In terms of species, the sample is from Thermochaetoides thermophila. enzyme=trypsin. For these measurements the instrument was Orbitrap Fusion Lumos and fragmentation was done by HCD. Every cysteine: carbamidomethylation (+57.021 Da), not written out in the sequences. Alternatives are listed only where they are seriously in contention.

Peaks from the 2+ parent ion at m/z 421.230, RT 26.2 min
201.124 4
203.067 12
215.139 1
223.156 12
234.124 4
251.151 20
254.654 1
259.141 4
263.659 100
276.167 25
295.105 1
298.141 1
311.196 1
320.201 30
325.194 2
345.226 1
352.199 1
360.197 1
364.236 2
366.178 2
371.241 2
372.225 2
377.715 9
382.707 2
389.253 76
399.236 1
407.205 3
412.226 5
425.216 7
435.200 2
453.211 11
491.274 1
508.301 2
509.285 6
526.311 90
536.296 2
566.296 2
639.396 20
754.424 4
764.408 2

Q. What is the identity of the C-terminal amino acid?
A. Arginine, R.

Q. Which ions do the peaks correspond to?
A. b2 = 203.067; IT internal = 215.139; IH-CO internal = 223.156; IH internal = 251.151; y4-H2O 2+ = 254.654; y2-NH3 = 259.141; y4 2+ = 263.659; y2 = 276.167; b3-H2O = 298.141; y5-H2O 2+ = 311.196; y5 2+ = 320.201; HIT internal = 352.199; IHI internal = 364.236; DIH internal = 366.178; y3-H2O = 371.241; y3-NH3 = 372.225; y6 2+ = 377.715; y3 = 389.253; precursor-H2O 2+ = 412.226; a4 = 425.216; b4-H2O = 435.200; b4 = 453.211; y4-H2O = 508.301; y4-NH3 = 509.285; y4 = 526.311; b5 = 566.296; y5 = 639.396; y6 = 754.424

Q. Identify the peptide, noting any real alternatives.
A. {"SDIHITR": "99%"}

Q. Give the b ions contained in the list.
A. b2, b4 and b5.